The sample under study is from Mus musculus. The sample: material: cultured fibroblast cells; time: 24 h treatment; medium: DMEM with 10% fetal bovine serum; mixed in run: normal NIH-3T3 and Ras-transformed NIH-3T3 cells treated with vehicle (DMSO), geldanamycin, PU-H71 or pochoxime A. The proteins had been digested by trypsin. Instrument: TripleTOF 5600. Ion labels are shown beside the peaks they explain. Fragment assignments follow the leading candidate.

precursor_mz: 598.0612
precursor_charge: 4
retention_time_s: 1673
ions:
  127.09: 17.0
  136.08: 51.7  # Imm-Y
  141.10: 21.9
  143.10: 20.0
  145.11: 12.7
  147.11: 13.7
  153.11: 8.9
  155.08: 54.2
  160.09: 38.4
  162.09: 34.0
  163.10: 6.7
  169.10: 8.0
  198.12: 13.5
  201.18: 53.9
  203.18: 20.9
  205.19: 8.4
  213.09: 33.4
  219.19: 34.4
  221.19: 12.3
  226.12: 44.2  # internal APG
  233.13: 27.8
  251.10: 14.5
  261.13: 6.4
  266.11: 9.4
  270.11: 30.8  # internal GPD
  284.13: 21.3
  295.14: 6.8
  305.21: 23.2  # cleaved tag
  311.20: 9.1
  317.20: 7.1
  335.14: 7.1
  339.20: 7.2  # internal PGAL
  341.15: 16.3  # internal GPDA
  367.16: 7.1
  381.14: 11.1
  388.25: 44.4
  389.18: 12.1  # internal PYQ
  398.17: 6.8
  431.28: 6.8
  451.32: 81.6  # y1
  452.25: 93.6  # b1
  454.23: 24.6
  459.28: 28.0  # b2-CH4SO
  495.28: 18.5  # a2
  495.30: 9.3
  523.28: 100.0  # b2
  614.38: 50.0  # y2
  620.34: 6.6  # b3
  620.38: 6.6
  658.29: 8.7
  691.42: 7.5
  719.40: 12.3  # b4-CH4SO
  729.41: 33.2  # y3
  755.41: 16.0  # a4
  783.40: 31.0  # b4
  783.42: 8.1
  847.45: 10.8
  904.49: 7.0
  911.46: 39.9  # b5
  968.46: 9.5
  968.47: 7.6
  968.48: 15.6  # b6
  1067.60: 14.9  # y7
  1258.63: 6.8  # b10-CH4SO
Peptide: [+304.2054]-M[+15.9949]APYQGPDAAPGALDYK[+304.2054] [secure]
Calculated monoisotopic mass: 2388.2245 Da | Precursor mass error: -3.7 ppm | Matched intensity: 51% | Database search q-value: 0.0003 | Protein match: Alpha-actinin-4 (Actn4, P57780) | Residues: 884-900 | Neutral mass: 2388.216 Da | Residues whose order the peaks leave open: P7-A10, P11-L14